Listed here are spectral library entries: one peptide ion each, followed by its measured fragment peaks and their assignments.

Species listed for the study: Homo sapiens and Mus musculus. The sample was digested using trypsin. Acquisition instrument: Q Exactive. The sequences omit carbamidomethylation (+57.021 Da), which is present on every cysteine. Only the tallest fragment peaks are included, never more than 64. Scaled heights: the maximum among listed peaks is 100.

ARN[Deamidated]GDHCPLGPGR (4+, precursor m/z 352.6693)
Mz = 102.055; i = 5,
Mz = 110.071; i = 23; ion = imm. H,
Mz = 112.087; i = 6; ion = imm. R-NH3,
Mz = 114.091; i = 4,
Mz = 115.087; i = 5,
Mz = 116.071; i = 6,
Mz = 120.080; i = 4,
Mz = 127.087; i = 10; ion = GP-CO internal,
Mz = 129.102; i = 26,
Mz = 133.043; i = 26; ion = imm. C(cam),
Mz = 136.075; i = 15,
Mz = 155.081; i = 9; ion = GP internal,
Mz = 158.092; i = 7; ion = y1-NH3,
Mz = 165.100; i = 38; ion = y3²⁺,
Mz = 173.092; i = 5,
Mz = 175.119; i = 30; ion = y1,
Mz = 183.149; i = 6,
Mz = 193.610; i = 9; ion = y4²⁺,
Mz = 197.012; i = 6,
Mz = 215.022; i = 4,
Mz = 215.113; i = 5; ion = y2-NH3,
Mz = 226.010; i = 4,
Mz = 226.044; i = 5,
Mz = 227.047; i = 5,
Mz = 228.145; i = 4; ion = b2,
Mz = 232.140; i = 39; ion = y2,
Mz = 239.161; i = 7,
Mz = 244.021; i = 4,
Mz = 262.109; i = 4,
Mz = 276.029; i = 4,
Mz = 278.888; i = 4,
Mz = 288.203; i = 10,
Mz = 294.461; i = 6,
Mz = 307.008; i = 12,
Mz = 312.166; i = 6; ion = y3-NH3,
Mz = 312.644; i = 21,
Mz = 326.642; i = 18; ion = b6²⁺,
Mz = 329.192; i = 53; ion = y3,
Mz = 335.156; i = 21,
Mz = 343.174; i = 5; ion = b3,
Mz = 344.708; i = 5,
Mz = 361.153; i = 52,
Mz = 369.187; i = 10; ion = y4-NH3,
Mz = 374.250; i = 4,
Mz = 386.213; i = 80; ion = y4,
Mz = 390.208; i = 4,
Mz = 392.660; i = 63,
Mz = 397.653; i = 8; ion = b7-H2O²⁺,
Mz = 398.148; i = 7; ion = b7-NH3²⁺,
Mz = 406.658; i = 100; ion = b7²⁺,
Mz = 409.680; i = 14,
Mz = 429.283; i = 5,
Mz = 430.212; i = 7,
Mz = 455.184; i = 26; ion = b8²⁺,
Mz = 457.286; i = 5,
Mz = 478.276; i = 8,
Mz = 479.748; i = 6,
Mz = 493.801; i = 4,
Mz = 515.217; i = 8; ion = b5,
Mz = 566.290; i = 5,
Mz = 577.342; i = 6,
Mz = 652.279; i = 27; ion = b6,
Mz = 721.299; i = 12,
Mz = 812.308; i = 7; ion = b7
Assignment confidence: very high

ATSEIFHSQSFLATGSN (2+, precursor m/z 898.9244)
Mz = 129.102; i = 46,
Mz = 133.060; i = 93; ion = y1,
Mz = 133.841; i = 22,
Mz = 136.076; i = 37,
Mz = 157.213; i = 24,
Mz = 173.092; i = 28; ion = b2,
Mz = 178.053; i = 36,
Mz = 186.123; i = 25,
Mz = 202.082; i = 25; ion = y2-H2O,
Mz = 203.065; i = 45; ion = y2-NH3,
Mz = 210.025; i = 79,
Mz = 220.092; i = 100; ion = y2,
Mz = 246.109; i = 29; ion = TGS internal,
Mz = 259.105; i = 35; ion = y3-H2O,
Mz = 277.113; i = 34; ion = y3,
Mz = 360.148; i = 33; ion = y4-H2O,
Mz = 361.135; i = 29; ion = y4-NH3,
Mz = 378.161; i = 82; ion = y4,
Mz = 431.189; i = 37; ion = y5-H2O,
Mz = 449.198; i = 47; ion = y5,
Mz = 595.284; i = 29,
Mz = 618.287; i = 39; ion = b11²⁺,
Mz = 721.401; i = 33,
Mz = 721.967; i = 30,
Mz = 765.695; i = 34,
Mz = 786.376; i = 43; ion = b7,
Mz = 969.503; i = 41,
Mz = 1001.478; i = 51,
Mz = 1057.539; i = 34,
Mz = 1088.498; i = 27; ion = b10,
Mz = 1217.562; i = 55; ion = b11-H2O,
Mz = 1235.576; i = 77; ion = b11,
Mz = 1236.556; i = 30,
Mz = 1348.652; i = 92; ion = b12,
Mz = 1419.684; i = 76; ion = b13,
Mz = 1700.142; i = 29
Assignment confidence: very high